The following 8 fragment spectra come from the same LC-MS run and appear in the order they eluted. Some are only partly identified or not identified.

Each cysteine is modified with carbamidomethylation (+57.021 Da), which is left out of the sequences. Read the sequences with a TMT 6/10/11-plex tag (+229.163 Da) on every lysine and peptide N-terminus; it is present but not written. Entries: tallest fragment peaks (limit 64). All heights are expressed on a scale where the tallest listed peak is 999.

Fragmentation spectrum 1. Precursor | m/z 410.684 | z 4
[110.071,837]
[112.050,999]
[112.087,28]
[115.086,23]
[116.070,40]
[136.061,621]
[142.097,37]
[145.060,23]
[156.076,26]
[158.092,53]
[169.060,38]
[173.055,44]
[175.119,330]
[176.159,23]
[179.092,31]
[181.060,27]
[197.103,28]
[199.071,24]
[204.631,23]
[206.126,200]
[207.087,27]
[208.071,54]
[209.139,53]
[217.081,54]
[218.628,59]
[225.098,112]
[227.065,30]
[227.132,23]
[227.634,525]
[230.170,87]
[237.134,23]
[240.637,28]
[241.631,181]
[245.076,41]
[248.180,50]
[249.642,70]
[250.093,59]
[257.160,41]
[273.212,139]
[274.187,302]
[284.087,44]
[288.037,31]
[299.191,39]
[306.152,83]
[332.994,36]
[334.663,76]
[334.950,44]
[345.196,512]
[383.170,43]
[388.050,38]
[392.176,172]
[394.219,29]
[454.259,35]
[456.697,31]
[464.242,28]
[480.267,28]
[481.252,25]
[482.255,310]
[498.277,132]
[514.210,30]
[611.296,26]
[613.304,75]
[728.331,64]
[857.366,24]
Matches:
1. N(deam)HEGDEDDSHVR | firm, 99%
Bonds covered: 11 of 11; Residues the ladder does not order: none
Peaks accounted for: H immonium at 110.07, b1 at 345.20, y1 at 175.12, b2 at 482.26, y2 at 274.19, y3^2+ at 206.13, b2^2+ at 241.63, b5^2+ at 392.18, y4 at 498.28, SH internal at 225.10, intact tag at 230.17, b3^2+ at 306.15, b4^2+ at 334.66, y5 at 613.30, y4^2+ at 249.64, y6 at 728.33, DE-28 internal at 217.08, HV-28 internal at 209.14, y1-17 at 158.09, GD internal at 173.06, b5-18^2+ at 383.17, DE internal at 245.08, y2-17 at 257.16, a2 at 454.26, b6^2+ at 456.70, b7^2+ at 514.21, DE-18 internal at 227.07, y3-17 at 394.22, R-17 immonium at 112.09, b2-18 at 464.24, y4-18 at 480.27, y4-18^2+ at 240.64, SH-28 internal at 197.10, SH-18 internal at 207.09, b3 at 611.30, y4-17 at 481.25, y7 at 857.37, HV internal at 237.13, GD-28 internal at 145.06

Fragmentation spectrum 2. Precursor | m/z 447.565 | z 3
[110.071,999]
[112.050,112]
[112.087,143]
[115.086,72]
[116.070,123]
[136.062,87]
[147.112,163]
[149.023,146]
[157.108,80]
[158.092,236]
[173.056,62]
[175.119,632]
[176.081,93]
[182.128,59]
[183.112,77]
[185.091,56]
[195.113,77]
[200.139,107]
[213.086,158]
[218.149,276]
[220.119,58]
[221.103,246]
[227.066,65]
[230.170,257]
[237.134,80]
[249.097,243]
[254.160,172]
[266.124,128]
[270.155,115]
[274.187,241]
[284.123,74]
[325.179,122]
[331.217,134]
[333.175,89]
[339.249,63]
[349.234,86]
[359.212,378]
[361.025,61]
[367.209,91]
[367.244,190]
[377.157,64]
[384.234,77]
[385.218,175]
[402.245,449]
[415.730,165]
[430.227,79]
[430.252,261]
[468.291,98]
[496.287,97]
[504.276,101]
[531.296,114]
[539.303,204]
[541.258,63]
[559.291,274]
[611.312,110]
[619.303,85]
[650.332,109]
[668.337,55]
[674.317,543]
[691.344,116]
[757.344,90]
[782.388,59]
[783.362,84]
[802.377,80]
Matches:
1. EAEN(deam)QHQVR | firm, 98%
Bonds covered: 8 of 8; Residues the ladder does not order: none
Peaks accounted for: H immonium at 110.07, y1 at 175.12, b4 at 674.32, y3 at 402.25, b1 at 359.21, b3 at 559.29, b2 at 430.25, intact tag at 230.17, y2 at 274.19, y1-17 at 158.09, y4 at 539.30, y3-17 at 385.22, R-17 immonium at 112.09, a1 at 331.22, QH internal at 266.12, y4^2+ at 270.16, a3 at 531.30, y5-17 at 650.33, y1-18 at 157.11, b5 at 802.38, y3-18 at 384.23, y6 at 782.39

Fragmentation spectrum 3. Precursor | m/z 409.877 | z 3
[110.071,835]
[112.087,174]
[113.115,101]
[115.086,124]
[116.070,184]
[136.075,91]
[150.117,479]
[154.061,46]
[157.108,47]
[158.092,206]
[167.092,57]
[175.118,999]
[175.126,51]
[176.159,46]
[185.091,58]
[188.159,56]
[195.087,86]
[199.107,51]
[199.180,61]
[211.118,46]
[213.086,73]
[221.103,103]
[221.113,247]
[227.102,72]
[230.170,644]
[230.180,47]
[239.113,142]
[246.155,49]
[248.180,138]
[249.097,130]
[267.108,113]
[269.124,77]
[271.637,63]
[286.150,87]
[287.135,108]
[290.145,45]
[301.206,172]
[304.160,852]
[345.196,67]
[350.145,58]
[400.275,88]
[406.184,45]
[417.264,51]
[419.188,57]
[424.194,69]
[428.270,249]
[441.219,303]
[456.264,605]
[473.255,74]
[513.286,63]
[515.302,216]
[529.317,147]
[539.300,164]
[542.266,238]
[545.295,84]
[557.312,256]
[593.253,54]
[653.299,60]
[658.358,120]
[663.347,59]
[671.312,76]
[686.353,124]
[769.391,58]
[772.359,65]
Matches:
1. PETETHER | firm, 99%
Bonds covered: 6 of 7; Residues the ladder does not order: P1-E2
Peaks accounted for: y1 at 175.12, y2 at 304.16, H immonium at 110.07, intact tag at 230.17, b2 at 456.26, y3 at 441.22, b3 at 557.31, a2 at 428.27, y3^2+ at 221.11, y4 at 542.27, y1-17 at 158.09, R-17 immonium at 112.09, b3-18 at 539.30, a3 at 529.32, TH internal at 239.11, HE-18 internal at 249.10, b4 at 686.35, a4 at 658.36, HE internal at 267.11, y2-17 at 287.14, TH-18 internal at 221.10, y2-18 at 286.15, y5 at 671.31, y3-17 at 424.19, y6 at 772.36, y4^2+ at 271.64, y5-18 at 653.30, b5-18 at 769.39, y1-18 at 157.11, TH-28 internal at 211.12

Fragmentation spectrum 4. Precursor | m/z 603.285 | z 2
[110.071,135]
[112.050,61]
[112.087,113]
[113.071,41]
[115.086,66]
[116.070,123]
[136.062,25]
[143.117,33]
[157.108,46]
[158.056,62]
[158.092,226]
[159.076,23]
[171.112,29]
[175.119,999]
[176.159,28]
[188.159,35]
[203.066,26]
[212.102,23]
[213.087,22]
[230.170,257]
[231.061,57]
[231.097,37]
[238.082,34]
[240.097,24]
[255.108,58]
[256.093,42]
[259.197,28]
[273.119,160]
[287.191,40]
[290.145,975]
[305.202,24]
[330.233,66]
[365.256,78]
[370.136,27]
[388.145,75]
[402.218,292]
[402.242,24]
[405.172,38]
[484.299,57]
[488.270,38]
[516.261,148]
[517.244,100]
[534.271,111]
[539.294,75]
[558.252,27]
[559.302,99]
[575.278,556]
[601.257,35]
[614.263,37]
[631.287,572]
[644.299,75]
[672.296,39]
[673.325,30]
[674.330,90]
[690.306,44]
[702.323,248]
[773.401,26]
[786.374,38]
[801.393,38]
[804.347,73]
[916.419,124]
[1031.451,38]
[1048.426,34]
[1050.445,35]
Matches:
1. GDNN(deam)AVDDR | firm, 99%
Bonds covered: 8 of 8; Residues the ladder does not order: none
Peaks accounted for: y1 at 175.12, y2 at 290.15, b4 at 631.29, y5 at 575.28, b2 at 402.22, intact tag at 230.17, b5 at 702.32, y1-17 at 158.09, y2-17 at 273.12, b3 at 516.26, b7 at 916.42, R-17 immonium at 112.09, a5 at 674.33, y3-17 at 388.15, y7 at 804.35, DD internal at 231.06, y1-18 at 157.11, y6 at 690.31, b1 at 287.19, y6-18 at 672.30, y3 at 405.17, b8 at 1031.45, b6 at 801.39, a3 at 488.27, b4-17 at 614.26, AV-28 internal at 143.12, AV internal at 171.11, a1 at 259.20, y5-17 at 558.25, DD-28 internal at 203.07, a6 at 773.40

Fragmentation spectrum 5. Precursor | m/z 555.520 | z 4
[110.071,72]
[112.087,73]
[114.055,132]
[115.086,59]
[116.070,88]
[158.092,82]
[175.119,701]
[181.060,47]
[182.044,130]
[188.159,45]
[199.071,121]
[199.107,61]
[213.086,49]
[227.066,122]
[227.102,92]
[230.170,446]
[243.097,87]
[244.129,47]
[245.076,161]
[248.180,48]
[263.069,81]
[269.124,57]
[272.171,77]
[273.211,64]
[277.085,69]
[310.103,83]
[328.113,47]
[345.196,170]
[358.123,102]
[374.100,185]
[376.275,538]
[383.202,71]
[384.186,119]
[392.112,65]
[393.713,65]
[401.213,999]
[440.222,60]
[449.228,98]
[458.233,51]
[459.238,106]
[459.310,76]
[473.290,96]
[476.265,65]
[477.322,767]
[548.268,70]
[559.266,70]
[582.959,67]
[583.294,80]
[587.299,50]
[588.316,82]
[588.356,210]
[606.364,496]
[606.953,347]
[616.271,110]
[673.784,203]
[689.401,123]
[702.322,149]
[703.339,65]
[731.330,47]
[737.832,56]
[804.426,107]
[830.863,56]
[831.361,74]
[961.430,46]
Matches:
1. DNQDREEN(deam)DKDPER | good, 95%
Bonds covered: 8 of 13; Residues the ladder does not order: R5-N8, K10-D11, P12-E13
Peaks accounted for: y3 at 401.21, y1 at 175.12, intact tag at 230.17, b11^3+ at 606.95, b9^2+ at 673.78, b1 at 345.20, b4 at 702.32, y3-17 at 384.19, b8^2+ at 616.27, b2 at 459.24, N(deam)DK internal at 588.32, y1-17 at 158.09, R-17 immonium at 112.09, y3-18 at 383.20, N(deam)DKD internal at 703.34, b3 at 587.30

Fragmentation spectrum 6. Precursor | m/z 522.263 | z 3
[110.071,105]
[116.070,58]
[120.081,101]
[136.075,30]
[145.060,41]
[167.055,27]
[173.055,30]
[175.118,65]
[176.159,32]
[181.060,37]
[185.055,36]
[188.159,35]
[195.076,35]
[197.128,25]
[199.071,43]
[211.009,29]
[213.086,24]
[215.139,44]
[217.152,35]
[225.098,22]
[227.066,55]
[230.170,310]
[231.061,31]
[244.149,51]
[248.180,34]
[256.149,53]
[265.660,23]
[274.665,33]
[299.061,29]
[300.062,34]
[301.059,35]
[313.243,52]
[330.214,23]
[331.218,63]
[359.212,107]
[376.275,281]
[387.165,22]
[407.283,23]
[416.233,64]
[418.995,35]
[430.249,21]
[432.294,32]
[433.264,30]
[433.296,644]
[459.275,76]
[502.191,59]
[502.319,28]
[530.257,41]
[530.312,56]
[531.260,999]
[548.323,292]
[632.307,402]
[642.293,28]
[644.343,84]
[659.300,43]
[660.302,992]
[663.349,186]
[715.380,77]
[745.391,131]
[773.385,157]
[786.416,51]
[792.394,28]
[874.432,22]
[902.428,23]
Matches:
1. EGDELEDN(deam)GK | firm, 99%
Bonds covered: 9 of 9; Residues the ladder does not order: none
Peaks accounted for: b3 at 531.26, b4 at 660.30, y2 at 433.30, a4 at 632.31, intact tag at 230.17, y3 at 548.32, y1 at 376.28, y4 at 663.35, b5 at 773.39, a5 at 745.39, b1 at 359.21, b2 at 416.23, a1 at 331.22, y3-18 at 530.31, GD-28 internal at 145.06, y2^2+ at 217.15, y3^2+ at 274.67, DN(deam) internal at 231.06, GD internal at 173.06, y5 at 792.39, b4-18 at 642.29, b6 at 902.43, a6 at 874.43

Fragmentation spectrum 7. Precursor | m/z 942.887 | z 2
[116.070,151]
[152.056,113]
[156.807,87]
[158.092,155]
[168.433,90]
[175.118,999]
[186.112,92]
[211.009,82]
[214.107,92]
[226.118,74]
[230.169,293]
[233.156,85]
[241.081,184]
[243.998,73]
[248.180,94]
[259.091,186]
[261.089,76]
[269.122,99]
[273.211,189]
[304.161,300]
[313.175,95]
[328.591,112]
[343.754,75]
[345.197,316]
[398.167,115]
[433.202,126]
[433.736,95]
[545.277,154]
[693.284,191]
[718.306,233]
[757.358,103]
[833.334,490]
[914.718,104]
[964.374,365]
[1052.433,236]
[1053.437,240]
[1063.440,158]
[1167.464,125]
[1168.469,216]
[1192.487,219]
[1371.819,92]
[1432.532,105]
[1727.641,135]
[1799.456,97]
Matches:
1. N(deam)EEDDMVEMEEER | firm, 99%
Bonds covered: 9 of 12; Residues the ladder does not order: E2-D4, M9-E10
Peaks accounted for: y1 at 175.12, b5 at 833.33, b6 at 964.37, b1 at 345.20, y2 at 304.16, intact tag at 230.17, y8 isotope at 1053.44, y8 at 1052.43, b4 at 718.31, b8 at 1192.49, y5 at 693.28, EE internal at 259.09, EE-18 internal at 241.08, b7 at 1063.44, y1-17 at 158.09, y3 at 433.20, y9 at 1167.46, EM internal at 261.09

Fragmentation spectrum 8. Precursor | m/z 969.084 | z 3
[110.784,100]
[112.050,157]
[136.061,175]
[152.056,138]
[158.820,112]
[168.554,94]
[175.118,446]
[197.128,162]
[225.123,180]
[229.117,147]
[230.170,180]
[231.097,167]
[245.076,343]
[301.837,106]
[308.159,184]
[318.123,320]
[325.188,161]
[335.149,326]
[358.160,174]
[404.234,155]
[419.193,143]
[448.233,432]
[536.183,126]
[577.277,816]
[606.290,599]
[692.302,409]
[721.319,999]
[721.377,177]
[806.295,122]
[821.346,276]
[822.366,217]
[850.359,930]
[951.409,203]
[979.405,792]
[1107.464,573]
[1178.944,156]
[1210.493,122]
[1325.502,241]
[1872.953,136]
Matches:
1. SSSDDEEQLTELDEEM(ox)EN(deam)EICR with an M+1 precursor | fair, 80%
2. SSSDDEEQLTELDEEM(ox)ENEICR with an M+2 precursor | speculative, 5%
Peaks accounted for for the first candidate: b5 at 721.32, b6 at 850.36, y4 at 577.28, b7 at 979.41, b4 at 606.29, b8 at 1107.46, y1 at 175.12, y3 at 448.23, y5 at 692.30, DE internal at 245.08, y2 at 335.15, y2-17 at 318.12, y6 at 821.35, a6 at 822.37, a7 at 951.41, intact tag at 230.17, ELD internal at 358.16, TE internal at 231.10, b2 at 404.23, LD internal at 229.12

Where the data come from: This one is from Homo sapiens. The proteins underwent trypsin digestion. Which instrument? Q Exactive.